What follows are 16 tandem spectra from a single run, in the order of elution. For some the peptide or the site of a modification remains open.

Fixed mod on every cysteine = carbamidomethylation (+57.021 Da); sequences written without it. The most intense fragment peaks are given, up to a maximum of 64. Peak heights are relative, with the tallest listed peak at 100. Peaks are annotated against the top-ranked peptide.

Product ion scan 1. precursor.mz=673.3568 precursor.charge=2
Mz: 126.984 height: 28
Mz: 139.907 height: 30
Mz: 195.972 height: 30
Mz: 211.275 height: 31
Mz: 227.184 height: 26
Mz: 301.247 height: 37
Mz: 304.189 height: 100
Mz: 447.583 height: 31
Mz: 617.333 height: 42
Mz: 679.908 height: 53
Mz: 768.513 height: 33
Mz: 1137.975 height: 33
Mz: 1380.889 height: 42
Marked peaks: 617.333 y5
Best candidate: (+42.01)-QIESKTNTNIR, uncertain

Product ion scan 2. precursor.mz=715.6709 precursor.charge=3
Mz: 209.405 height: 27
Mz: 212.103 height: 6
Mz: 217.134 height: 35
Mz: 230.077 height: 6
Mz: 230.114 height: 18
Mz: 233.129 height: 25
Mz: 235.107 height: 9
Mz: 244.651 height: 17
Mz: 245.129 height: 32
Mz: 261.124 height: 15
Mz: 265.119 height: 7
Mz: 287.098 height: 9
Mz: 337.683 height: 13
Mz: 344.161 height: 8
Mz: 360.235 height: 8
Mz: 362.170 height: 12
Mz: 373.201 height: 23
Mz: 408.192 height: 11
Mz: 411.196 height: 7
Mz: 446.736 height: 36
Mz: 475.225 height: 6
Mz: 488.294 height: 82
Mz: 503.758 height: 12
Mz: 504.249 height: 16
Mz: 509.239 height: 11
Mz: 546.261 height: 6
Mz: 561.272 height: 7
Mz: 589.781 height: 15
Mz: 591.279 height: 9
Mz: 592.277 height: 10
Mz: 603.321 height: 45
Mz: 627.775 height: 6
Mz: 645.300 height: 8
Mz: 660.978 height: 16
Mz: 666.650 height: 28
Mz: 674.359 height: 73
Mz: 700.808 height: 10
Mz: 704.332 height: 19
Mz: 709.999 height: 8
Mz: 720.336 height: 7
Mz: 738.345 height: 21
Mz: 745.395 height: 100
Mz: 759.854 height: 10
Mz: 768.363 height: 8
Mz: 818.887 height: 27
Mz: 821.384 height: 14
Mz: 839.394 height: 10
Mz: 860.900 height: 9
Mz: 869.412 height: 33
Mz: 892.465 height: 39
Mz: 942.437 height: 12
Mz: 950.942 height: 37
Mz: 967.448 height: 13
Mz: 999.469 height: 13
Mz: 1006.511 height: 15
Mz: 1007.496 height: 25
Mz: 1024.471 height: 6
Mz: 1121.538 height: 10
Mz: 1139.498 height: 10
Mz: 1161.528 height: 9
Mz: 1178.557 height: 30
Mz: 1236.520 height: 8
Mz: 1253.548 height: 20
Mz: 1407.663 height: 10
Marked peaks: no ion series assigned
Best candidate: not identified

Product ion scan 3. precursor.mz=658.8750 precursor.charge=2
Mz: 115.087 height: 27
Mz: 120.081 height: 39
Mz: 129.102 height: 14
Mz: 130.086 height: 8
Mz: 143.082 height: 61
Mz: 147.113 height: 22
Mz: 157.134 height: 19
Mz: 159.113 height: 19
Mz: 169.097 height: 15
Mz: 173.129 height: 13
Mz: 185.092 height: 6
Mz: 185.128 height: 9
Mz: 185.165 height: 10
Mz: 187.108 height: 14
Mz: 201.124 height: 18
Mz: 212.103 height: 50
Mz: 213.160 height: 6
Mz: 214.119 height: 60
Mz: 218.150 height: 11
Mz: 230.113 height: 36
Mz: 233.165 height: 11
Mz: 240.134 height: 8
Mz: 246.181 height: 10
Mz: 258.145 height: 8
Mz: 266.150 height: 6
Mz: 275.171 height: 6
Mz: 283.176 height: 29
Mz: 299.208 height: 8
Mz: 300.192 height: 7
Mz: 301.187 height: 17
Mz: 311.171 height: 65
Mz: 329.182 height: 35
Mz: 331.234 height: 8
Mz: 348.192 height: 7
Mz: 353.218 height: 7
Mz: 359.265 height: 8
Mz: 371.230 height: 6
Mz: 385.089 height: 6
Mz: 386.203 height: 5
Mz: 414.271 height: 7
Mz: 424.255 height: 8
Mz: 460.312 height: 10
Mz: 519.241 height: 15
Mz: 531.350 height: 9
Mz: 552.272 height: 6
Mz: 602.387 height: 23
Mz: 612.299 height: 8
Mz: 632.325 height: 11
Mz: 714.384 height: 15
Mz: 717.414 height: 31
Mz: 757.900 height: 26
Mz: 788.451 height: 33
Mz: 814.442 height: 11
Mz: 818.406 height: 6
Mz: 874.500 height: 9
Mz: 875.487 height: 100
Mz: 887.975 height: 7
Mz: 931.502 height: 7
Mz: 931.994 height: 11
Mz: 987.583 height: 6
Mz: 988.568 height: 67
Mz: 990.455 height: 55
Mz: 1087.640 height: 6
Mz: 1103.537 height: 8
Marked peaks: no ion series assigned
Best candidate: no reliable match

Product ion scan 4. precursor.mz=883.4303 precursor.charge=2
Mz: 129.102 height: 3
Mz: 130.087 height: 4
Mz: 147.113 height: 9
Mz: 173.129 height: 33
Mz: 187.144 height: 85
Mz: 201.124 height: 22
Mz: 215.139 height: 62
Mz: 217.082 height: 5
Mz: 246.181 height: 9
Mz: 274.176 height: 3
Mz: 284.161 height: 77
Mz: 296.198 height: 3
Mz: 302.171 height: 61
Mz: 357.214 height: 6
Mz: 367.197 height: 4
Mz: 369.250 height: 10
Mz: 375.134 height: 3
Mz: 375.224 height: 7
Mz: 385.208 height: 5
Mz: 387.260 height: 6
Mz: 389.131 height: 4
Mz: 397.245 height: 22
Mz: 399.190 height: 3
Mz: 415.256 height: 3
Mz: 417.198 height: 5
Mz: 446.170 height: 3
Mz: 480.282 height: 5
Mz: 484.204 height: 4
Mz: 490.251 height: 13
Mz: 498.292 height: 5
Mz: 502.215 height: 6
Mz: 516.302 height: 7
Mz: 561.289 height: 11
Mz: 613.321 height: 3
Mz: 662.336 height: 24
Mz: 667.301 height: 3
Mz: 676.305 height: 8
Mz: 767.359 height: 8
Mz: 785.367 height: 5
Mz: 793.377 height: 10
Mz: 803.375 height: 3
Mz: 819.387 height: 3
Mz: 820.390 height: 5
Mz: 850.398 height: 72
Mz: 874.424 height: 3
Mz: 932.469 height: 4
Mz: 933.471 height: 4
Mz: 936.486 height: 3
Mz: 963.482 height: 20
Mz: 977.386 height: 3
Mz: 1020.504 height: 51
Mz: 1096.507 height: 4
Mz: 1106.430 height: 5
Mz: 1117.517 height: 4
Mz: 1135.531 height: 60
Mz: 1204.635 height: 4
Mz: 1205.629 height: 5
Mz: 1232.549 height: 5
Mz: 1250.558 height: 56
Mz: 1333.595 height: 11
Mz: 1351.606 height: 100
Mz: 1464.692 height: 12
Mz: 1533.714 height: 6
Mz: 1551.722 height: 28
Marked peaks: no ion series assigned
Best candidate: no reliable match

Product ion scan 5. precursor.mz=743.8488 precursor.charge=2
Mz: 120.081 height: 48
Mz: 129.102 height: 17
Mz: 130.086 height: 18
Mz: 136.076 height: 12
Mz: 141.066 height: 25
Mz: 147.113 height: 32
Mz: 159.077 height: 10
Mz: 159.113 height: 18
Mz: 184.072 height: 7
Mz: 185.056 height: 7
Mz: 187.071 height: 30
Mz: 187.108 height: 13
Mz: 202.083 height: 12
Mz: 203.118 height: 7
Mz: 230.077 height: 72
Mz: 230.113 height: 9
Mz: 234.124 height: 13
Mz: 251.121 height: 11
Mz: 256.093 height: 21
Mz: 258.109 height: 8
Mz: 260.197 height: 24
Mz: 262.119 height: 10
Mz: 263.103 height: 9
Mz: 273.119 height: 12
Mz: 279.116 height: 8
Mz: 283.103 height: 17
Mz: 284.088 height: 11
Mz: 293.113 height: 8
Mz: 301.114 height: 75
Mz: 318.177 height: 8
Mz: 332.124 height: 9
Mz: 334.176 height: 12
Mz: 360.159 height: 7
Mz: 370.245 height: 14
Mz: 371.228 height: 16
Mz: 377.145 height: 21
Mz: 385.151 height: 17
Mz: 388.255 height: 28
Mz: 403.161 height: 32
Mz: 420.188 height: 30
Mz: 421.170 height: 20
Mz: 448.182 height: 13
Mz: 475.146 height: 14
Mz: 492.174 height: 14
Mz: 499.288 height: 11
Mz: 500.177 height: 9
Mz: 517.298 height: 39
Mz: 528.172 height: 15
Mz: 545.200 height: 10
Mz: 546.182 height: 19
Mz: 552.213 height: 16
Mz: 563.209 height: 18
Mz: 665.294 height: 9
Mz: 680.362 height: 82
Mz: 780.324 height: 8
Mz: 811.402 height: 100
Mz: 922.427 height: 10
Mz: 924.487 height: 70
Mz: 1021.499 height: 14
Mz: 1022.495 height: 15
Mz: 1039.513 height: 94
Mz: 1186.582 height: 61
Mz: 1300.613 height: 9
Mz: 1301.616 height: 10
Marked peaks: no ion series assigned
Best candidate: unassigned

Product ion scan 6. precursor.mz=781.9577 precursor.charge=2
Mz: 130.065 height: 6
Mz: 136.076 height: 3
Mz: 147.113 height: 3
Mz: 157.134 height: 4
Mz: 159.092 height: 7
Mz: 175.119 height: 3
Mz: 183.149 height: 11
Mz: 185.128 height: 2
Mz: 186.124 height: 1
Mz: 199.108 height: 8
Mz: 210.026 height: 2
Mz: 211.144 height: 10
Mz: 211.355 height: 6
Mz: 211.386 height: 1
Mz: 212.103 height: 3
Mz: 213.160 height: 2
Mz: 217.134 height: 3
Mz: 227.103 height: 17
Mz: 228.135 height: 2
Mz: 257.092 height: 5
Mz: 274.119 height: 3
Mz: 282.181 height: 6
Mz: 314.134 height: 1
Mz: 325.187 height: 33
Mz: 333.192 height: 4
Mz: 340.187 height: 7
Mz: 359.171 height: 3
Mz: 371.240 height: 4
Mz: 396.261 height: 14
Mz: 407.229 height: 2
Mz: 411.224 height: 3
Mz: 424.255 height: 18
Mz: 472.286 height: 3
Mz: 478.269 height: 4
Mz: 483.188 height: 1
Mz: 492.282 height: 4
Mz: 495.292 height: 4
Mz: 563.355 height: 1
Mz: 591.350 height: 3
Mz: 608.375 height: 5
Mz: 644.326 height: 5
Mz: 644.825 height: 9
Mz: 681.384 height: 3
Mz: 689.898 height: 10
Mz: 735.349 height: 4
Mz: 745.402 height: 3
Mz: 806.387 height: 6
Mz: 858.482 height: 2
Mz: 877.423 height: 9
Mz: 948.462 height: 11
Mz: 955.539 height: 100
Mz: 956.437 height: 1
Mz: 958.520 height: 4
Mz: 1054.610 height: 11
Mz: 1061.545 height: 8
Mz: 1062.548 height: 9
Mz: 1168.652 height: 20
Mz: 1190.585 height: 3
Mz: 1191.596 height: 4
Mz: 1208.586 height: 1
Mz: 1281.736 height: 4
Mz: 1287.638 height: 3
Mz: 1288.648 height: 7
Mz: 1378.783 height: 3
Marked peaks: no ion series assigned
Best candidate: unassigned
Seems to contain ions of: WSPELAAACELWK/2 at m/z 780.88, with 147.113 y1, 274.119 b2, 333.192 y2, 735.349 y5, 806.387 y6, 877.423 y7, 948.462 y8, 1061.545 y9, 1190.585 y10, 1287.638 y11

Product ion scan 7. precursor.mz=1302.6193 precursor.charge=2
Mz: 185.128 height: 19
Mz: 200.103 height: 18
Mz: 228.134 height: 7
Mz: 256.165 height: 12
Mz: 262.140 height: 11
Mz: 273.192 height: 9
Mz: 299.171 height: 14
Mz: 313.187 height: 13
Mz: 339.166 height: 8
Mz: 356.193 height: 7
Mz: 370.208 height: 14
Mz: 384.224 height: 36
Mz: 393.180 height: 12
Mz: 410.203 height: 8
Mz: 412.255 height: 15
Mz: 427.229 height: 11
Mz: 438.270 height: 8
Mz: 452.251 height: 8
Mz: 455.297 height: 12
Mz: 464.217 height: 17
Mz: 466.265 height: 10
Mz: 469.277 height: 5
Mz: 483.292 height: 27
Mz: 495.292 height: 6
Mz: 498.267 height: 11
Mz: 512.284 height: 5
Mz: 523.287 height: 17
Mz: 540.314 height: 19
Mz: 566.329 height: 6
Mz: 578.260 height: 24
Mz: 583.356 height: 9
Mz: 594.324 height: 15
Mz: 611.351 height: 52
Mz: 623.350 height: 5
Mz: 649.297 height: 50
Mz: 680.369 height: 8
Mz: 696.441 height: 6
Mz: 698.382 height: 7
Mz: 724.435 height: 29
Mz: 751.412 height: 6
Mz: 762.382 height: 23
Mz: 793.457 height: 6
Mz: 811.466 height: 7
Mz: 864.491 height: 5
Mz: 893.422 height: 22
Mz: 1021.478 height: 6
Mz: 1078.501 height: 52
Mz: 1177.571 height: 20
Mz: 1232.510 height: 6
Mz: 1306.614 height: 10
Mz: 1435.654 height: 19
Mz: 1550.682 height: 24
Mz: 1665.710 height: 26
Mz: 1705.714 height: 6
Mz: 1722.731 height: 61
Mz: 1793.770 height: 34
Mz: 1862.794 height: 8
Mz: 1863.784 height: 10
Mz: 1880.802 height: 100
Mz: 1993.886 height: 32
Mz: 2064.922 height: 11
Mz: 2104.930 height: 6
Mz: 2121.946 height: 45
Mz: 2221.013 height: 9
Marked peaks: no ion series assigned
Best candidate: no confident match

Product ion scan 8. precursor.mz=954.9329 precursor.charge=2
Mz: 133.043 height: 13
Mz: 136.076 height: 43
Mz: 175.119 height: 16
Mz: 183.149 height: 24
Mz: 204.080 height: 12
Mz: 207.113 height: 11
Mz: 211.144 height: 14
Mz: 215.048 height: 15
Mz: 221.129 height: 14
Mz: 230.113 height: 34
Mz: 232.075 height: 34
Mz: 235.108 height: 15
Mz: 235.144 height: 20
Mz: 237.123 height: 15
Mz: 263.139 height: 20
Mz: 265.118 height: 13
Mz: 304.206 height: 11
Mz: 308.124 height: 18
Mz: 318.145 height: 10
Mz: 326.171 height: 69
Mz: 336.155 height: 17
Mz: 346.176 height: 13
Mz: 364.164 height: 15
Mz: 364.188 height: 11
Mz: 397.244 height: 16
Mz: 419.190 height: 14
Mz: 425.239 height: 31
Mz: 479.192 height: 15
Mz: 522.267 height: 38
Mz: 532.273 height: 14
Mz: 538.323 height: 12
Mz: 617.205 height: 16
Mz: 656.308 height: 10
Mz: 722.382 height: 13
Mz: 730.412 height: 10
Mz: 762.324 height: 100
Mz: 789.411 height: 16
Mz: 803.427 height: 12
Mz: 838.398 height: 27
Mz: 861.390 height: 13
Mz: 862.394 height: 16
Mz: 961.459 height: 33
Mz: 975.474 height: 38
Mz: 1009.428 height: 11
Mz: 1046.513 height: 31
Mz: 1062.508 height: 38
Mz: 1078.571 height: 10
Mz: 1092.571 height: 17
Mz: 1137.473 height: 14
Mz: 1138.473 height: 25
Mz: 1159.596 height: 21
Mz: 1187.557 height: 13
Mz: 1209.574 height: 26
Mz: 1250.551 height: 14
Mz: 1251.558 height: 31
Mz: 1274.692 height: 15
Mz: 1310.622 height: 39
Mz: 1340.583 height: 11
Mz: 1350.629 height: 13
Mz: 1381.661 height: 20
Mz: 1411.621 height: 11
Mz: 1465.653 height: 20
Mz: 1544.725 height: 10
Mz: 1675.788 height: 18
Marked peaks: no ion series assigned
Best candidate: no reliable match
Seems to contain ions of: ACPLDVLEM(+15.99)VPWDGCK/2 at m/z 953.43, with 232.075 b2, 364.164 y3, 479.192 y4, 656.308 b6, 762.324 y6, 861.390 y7, 1137.473 y9, 1250.551 y10

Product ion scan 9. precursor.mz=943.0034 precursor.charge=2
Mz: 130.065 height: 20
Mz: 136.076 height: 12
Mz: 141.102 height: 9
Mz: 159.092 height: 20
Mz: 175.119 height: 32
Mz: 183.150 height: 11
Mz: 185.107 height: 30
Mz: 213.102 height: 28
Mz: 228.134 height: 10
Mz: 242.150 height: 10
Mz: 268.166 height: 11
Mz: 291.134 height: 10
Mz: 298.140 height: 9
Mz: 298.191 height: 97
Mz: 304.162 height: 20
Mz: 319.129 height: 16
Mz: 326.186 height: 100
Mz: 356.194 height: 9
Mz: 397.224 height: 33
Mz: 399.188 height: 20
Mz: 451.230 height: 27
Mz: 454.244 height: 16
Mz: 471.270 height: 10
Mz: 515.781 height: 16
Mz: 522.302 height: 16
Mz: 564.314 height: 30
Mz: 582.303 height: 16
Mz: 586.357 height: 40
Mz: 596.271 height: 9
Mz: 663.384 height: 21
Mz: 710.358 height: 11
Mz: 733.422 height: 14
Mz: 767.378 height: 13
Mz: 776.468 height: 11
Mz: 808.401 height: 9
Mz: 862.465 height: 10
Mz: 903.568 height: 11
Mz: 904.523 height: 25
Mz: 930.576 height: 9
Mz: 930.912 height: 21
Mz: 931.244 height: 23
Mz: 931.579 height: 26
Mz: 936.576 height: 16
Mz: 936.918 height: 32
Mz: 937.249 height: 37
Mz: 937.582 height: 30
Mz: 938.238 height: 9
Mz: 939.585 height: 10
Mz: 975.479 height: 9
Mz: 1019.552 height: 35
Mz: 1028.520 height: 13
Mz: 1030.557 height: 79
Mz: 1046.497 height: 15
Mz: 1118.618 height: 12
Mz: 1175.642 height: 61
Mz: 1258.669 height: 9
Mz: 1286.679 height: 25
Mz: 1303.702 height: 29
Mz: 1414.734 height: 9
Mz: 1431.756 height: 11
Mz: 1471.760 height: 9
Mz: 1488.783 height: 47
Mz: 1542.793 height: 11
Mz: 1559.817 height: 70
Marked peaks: no ion series assigned
Best candidate: unidentified

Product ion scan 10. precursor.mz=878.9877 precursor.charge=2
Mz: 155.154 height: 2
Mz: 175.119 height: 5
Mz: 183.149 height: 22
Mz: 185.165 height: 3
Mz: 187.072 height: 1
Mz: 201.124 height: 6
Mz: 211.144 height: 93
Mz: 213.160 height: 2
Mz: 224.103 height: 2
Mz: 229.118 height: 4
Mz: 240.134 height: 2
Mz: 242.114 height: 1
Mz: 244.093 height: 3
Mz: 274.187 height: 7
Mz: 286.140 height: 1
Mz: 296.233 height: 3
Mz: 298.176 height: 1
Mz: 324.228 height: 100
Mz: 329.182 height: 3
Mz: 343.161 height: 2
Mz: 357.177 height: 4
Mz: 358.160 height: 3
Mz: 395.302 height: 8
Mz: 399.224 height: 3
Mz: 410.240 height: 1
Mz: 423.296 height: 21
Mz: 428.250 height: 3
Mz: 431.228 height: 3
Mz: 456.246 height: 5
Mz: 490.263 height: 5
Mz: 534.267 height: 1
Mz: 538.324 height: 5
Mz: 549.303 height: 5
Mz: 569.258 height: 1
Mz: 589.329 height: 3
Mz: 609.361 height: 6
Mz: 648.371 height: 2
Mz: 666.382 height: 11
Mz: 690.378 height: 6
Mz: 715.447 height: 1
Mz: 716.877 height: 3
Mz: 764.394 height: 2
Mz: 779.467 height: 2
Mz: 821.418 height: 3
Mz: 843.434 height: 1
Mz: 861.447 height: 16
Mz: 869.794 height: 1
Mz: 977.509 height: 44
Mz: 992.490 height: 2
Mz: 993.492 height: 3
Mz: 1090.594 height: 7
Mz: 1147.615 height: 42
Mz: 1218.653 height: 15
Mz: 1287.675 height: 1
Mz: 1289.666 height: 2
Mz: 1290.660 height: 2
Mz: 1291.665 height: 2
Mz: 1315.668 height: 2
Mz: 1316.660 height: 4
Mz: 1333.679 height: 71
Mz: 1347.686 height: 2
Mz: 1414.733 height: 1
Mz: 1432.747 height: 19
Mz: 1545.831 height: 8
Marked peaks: no ion series assigned
Best candidate: unidentified
Seems to contain ions of: DLEATGLGFVGMGVSGGEEGALLGPSLMPGGTPAAYK/4 at m/z 877.44, with 229.118 b2, 358.160 b3, 549.303 y5, 764.394 y8, 861.447 y9, 992.490 y10

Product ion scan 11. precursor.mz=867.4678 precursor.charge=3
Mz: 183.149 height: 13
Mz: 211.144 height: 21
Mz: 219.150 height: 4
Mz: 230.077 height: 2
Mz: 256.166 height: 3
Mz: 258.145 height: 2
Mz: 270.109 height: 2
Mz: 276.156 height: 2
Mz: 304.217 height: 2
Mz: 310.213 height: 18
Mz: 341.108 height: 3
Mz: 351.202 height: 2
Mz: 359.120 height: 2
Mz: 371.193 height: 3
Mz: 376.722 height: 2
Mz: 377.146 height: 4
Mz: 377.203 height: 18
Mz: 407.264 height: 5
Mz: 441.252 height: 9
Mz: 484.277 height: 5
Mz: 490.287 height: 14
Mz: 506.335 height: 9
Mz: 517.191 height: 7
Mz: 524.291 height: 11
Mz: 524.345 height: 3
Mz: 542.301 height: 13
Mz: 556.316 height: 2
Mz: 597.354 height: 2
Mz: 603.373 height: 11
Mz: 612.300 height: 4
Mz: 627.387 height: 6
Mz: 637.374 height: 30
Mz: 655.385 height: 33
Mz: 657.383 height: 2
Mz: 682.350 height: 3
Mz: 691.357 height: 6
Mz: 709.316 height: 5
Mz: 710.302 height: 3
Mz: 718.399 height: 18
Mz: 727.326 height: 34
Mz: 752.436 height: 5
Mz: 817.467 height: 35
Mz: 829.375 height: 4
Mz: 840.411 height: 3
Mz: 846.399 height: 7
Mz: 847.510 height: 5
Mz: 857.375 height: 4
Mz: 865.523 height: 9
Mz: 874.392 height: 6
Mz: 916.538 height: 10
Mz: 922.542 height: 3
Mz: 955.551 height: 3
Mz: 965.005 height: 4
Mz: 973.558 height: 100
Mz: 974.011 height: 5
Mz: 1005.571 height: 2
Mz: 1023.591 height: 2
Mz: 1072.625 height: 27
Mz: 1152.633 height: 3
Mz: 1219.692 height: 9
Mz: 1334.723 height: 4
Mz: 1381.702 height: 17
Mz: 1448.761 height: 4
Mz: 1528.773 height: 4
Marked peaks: no ion series assigned
Best candidate: unknown

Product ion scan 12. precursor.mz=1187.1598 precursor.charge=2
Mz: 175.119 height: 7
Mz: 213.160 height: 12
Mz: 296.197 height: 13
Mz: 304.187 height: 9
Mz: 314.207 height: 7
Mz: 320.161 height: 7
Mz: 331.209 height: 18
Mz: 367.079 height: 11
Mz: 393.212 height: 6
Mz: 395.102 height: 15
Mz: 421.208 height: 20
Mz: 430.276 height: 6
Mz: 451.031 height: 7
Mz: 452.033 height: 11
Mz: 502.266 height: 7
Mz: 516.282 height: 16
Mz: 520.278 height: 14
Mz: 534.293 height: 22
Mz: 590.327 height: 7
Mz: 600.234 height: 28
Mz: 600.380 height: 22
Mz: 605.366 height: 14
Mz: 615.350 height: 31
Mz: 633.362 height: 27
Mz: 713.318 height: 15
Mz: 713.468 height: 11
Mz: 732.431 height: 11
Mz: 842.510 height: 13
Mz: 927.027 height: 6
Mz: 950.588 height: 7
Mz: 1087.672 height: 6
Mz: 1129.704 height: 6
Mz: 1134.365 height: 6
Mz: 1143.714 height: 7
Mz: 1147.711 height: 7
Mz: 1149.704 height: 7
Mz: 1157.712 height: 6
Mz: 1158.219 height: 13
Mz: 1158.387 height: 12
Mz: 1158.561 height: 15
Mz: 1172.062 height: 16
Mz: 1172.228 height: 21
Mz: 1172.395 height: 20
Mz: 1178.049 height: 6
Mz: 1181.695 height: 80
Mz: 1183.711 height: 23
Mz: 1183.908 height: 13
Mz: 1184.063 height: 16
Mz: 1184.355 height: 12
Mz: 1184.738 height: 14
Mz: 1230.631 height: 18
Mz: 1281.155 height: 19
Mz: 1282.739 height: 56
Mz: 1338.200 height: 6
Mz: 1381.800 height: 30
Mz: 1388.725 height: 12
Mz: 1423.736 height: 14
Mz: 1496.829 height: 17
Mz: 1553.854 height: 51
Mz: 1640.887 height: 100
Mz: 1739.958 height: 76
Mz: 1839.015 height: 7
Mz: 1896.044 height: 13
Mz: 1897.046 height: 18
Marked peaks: no ion series assigned
Best candidate: not identified
Seems to contain ions of: LVTYGVVSGDVTPIEEIGLVGVR/2 at m/z 1186.66, with 175.119 y1, 213.160 b2, 314.207 b3, 331.209 y3, 430.276 y4, 534.293 b5, 600.380 y6, 633.362 b6, 713.468 y7, 732.431 b7, 842.510 y8, 1181.695 y11, 1282.739 y12, 1381.800 y13, 1496.829 y14, 1553.854 y15, 1640.887 y16, 1739.958 y17, 1839.015 y18, 1896.044 y19

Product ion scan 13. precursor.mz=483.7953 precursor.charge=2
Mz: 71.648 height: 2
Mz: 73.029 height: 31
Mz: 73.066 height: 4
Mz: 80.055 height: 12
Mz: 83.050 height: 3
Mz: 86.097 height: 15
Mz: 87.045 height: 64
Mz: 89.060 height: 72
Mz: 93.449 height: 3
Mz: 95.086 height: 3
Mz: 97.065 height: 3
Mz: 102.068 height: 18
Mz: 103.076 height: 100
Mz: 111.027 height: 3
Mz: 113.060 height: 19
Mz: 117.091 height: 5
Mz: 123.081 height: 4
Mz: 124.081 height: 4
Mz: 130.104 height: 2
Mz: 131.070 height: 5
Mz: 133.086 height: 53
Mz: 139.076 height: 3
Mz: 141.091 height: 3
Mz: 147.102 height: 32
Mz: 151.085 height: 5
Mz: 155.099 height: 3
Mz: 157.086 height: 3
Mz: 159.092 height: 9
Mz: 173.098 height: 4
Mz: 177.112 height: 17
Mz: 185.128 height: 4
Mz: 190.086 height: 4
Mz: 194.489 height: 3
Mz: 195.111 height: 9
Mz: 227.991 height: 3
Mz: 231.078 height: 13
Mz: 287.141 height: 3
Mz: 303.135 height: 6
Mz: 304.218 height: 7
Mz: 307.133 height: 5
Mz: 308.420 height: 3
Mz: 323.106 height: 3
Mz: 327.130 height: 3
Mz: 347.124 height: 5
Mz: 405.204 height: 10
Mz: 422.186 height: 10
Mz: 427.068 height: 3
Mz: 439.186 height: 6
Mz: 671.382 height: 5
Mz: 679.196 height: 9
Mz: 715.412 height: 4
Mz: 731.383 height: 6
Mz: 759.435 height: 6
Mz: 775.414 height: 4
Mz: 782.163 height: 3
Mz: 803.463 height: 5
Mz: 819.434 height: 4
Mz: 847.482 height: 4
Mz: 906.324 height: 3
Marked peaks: no ion series assigned
Best candidate: unidentified

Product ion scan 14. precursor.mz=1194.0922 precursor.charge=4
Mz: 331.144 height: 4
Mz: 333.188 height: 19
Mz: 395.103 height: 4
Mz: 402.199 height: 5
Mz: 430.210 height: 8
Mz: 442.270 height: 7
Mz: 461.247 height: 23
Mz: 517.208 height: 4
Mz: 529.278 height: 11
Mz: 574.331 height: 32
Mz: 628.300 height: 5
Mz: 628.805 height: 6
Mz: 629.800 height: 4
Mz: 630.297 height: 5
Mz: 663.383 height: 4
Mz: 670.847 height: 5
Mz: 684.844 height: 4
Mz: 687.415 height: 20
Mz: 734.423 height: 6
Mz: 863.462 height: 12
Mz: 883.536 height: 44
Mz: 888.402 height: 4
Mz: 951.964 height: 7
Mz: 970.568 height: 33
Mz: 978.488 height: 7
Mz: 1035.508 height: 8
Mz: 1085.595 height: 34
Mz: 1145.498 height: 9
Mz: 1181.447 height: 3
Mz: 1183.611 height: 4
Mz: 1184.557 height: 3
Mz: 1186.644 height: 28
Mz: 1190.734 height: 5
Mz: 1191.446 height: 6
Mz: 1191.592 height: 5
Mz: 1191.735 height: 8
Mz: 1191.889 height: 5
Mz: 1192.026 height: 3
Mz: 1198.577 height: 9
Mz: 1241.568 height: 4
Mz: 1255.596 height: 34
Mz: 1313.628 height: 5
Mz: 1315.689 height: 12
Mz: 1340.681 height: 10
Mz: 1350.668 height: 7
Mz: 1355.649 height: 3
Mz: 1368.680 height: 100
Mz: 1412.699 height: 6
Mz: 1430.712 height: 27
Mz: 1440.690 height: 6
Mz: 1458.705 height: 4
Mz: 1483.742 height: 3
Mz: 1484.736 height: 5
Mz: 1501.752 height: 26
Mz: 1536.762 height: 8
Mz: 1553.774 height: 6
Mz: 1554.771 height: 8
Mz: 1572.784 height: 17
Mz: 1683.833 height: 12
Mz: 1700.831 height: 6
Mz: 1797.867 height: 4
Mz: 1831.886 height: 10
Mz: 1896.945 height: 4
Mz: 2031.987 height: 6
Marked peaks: no ion series assigned
Best candidate: no reliable match

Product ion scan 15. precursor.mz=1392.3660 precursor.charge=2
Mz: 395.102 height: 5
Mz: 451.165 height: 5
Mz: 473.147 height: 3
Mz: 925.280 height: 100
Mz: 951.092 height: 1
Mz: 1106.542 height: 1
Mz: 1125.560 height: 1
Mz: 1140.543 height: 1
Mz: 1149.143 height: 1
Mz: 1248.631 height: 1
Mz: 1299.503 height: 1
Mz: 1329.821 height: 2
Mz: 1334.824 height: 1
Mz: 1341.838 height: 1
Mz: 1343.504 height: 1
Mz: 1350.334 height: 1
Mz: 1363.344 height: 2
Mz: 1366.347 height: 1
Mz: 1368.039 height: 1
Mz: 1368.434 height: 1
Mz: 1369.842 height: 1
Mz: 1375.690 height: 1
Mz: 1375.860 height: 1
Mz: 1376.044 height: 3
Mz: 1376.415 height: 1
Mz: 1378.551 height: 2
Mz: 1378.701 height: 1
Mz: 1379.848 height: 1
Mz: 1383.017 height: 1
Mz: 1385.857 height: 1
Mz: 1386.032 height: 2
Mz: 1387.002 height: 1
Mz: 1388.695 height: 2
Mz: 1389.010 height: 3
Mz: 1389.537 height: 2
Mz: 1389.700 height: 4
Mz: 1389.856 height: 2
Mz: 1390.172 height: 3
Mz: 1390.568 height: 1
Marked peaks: no ion series assigned
Best candidate: unknown

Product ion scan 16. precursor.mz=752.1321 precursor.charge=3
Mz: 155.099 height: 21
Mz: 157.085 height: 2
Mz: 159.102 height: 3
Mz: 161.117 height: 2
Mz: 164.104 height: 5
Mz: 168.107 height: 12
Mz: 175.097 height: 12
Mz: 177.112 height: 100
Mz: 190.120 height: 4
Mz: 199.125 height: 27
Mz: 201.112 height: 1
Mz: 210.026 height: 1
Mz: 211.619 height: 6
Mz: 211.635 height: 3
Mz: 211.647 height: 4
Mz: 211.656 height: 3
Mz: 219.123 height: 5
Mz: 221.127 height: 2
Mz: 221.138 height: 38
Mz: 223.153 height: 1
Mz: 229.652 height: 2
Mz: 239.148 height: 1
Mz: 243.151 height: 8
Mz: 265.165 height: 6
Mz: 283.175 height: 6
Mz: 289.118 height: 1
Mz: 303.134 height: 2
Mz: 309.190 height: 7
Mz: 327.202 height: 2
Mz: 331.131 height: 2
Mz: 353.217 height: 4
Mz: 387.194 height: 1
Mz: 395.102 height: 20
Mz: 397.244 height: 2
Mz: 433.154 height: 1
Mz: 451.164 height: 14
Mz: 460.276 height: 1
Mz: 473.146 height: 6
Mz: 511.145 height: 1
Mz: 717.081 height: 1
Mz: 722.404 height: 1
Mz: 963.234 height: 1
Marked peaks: no ion series assigned
Best candidate: unidentified

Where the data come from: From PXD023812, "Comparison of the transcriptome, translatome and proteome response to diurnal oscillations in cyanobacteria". Taxonomy: Synechocystis sp. PCC 6803 substr. GT-I. Conditions of this sample: strain: PCC 6803 substrain GT-I; material: cells; medium: BG-11; setting: turbidostat photobioreactor, artificial day-night light regime, 7% CO2. The proteins were cleaved with trypsin. Instrument and fragmentation method: Q Exactive HF, HCD.